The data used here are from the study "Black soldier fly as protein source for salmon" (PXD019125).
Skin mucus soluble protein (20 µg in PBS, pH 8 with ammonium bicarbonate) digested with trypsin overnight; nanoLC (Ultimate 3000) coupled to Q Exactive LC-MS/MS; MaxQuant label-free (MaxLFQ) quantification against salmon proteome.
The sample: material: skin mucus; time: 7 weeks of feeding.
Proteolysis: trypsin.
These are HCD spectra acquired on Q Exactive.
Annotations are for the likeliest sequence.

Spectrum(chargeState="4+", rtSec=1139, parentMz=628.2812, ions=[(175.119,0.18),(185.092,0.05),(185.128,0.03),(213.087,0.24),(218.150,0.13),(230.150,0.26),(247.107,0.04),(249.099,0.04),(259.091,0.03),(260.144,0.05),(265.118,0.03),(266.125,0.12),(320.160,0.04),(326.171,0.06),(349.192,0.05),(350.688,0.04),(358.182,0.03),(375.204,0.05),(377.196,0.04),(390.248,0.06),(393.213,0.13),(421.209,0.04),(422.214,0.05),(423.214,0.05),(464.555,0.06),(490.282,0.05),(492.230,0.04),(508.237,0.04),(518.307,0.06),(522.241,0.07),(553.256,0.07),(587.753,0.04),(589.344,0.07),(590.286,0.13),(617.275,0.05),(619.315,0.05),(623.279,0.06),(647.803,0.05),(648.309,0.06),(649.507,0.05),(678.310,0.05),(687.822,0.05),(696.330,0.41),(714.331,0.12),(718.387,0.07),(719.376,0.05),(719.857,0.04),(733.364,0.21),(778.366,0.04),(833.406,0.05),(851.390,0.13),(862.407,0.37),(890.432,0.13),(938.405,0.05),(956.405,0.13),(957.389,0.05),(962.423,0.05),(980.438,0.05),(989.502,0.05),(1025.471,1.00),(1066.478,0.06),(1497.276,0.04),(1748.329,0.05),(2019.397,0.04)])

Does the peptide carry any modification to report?
Nope.

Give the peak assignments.
y12^2+ 696.330
y7 851.390
y2 218.150
b8 956.405
int KYT 393.213
y10^2+ 590.286
y6 714.331
y9 1066.478
y11^2+ isotope 648.309
int PDL 326.171
y12^3+ 464.555
b8-H2O 938.405
y11^2+ 647.803
y12-NH3^2+ 687.822
int KYT-H2O 375.204
b3 423.214
y3 349.192
y8-NH3 962.423
b2 260.144

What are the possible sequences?
MKYTSSEEYPDLSQHNNHMAK - firm
Probable second peptide in the scan: HQGVMVGMGQKDSYVGDEAQSKR (4+), giving y1 175.119, b2 266.125, y3 390.248, b4 422.214, y4 518.307, b5 553.256, y5 589.344, y6 718.387, y8 890.432, y9 989.502, b10 1025.471